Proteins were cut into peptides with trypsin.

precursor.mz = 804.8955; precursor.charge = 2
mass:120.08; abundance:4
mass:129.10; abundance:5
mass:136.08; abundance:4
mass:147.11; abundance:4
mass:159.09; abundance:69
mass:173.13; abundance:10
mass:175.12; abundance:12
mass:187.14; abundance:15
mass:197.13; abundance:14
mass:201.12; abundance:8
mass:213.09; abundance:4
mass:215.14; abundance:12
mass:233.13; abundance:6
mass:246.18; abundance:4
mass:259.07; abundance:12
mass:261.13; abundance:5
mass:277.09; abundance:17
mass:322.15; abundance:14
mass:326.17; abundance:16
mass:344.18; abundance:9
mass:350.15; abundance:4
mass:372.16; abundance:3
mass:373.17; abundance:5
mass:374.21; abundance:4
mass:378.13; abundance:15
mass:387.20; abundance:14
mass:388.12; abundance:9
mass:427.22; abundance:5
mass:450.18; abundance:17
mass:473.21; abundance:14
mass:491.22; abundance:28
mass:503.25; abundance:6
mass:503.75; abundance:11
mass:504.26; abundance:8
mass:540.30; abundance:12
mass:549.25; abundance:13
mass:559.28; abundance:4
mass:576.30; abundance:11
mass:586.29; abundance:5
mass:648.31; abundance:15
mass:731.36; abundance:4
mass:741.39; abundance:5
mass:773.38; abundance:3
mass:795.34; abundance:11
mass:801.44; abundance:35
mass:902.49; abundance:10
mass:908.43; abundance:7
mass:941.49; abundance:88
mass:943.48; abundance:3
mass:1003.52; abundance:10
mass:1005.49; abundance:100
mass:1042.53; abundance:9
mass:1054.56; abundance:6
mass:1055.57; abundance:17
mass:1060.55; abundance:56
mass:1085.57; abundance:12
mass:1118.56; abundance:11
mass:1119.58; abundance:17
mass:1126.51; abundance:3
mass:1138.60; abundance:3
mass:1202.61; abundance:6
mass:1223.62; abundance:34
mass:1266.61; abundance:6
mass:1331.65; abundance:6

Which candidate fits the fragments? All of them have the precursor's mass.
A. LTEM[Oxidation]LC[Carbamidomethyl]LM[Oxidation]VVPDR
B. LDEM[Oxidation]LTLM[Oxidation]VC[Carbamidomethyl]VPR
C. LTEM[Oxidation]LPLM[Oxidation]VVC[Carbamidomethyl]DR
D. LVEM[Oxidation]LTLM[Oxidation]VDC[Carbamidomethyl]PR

The peptide is LTEM[Oxidation]LPLM[Oxidation]VVC[Carbamidomethyl]DR (C).

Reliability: very high, 99%
Identified fragments: 175.12 y1, 450.18 y3, 549.25 y4, 648.31 y5, 795.34 y6, 908.43 y7, 1005.49 y8, 503.25 y8(2+), 1118.56 y9, 215.14 b2, 344.18 b3, 491.22 b4, 1060.55 b9, 941.49 y8-CH4SO, 197.13 b2-H2O, 326.17 b3-H2O, 427.22 b4-CH4SO, 473.21 b4-H2O, 540.30 b5-CH4SO, 586.29 b5-H2O, 1042.53 b9-H2O, 187.14 a2, 233.13 int M[Oxidation]L-CO, 259.07 int EM[Oxidation]-H2O, 261.13 int M[Oxidation]L, 277.09 int EM[Oxidation], 378.13 int TEM[Oxidation]